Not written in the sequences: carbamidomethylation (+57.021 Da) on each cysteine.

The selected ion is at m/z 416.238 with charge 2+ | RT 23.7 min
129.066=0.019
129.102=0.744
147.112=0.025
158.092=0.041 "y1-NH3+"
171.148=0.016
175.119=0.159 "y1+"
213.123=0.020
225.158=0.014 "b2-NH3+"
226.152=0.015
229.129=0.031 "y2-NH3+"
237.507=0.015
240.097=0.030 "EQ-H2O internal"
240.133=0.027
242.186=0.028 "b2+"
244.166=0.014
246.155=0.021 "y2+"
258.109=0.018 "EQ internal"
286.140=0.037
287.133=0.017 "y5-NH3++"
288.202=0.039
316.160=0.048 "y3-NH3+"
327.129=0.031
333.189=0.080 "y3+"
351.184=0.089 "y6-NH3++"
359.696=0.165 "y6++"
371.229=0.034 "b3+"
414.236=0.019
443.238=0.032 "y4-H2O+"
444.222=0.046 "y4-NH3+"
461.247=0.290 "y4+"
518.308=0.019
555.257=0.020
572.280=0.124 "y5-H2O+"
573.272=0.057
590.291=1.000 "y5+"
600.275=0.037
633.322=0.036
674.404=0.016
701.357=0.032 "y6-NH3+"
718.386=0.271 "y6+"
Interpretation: IKEQSAR (0.99)
Modified residues: none
Chemical formula: C34H62N12O12
Calculated mass: 830.4610 Da
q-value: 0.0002
Neutral mass: 830.461 Da
Residues the ladder does not order: none

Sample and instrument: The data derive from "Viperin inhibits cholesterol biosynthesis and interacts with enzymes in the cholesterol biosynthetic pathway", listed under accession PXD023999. The sample is from Homo sapiens. Digestion was done with trypsin. The measurements used Orbitrap Fusion as the mass spectrometer and HCD for fragmentation.